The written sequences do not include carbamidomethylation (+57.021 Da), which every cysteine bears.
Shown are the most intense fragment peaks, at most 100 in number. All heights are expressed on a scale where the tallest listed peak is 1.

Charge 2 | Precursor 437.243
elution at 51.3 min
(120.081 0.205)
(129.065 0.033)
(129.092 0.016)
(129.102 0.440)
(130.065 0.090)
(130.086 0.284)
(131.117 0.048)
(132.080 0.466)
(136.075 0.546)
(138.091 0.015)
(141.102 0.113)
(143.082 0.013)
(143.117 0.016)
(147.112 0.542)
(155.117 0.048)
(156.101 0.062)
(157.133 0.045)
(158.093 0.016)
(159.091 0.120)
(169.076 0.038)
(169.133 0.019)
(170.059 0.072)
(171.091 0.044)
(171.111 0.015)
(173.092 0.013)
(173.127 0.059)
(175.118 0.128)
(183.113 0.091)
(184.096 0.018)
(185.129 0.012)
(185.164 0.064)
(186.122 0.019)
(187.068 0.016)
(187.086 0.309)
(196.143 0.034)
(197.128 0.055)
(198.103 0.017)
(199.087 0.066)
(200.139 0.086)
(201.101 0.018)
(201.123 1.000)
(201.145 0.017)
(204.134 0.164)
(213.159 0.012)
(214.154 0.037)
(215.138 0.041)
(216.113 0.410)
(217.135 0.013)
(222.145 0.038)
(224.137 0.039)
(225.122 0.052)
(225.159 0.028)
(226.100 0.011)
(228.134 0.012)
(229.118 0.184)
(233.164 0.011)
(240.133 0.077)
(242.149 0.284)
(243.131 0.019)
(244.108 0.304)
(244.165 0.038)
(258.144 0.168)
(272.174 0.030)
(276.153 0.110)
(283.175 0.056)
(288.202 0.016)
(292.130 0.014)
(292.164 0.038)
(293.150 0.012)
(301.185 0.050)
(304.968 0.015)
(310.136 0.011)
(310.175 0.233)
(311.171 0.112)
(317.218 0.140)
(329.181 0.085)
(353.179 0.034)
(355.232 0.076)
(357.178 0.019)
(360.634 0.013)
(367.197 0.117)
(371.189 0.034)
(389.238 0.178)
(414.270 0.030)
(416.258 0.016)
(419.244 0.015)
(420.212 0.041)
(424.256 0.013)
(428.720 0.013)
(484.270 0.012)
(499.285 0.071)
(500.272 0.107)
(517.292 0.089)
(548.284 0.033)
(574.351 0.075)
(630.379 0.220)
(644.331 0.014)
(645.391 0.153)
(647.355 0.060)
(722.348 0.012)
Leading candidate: GWIQLEK, 98%
Modifications: none
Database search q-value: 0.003
Source protein: Ligand dependent nuclear receptor corepressor (Lcor, A0A571BF12)
Location: 1276-1282
Measured neutral mass: 872.471 Da
Stretches of unproven order: G1-W2
Ion assignments:
ion	m/z
y1-H2O	129.10
y1-NH3	130.09
y1	147.11
immonium W	159.09
a2	216.11
b2-H2O	226.10
b2	244.11
y2-H2O	258.14
y2	276.15
internal QLE-H2O	353.18
internal IQL	355.23
internal QLE	371.19
y3	389.24
y4-H2O	499.29
y4-NH3	500.27
y4	517.29
y5	630.38

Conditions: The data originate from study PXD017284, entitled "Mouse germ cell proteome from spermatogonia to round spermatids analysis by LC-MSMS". The sample was prepared from Mus musculus. The sample: material: male germ cells; fraction: fraction 3. Proteolysis was carried out with trypsin. MS/MS on Q Exactive HF, fragmentation by HCD.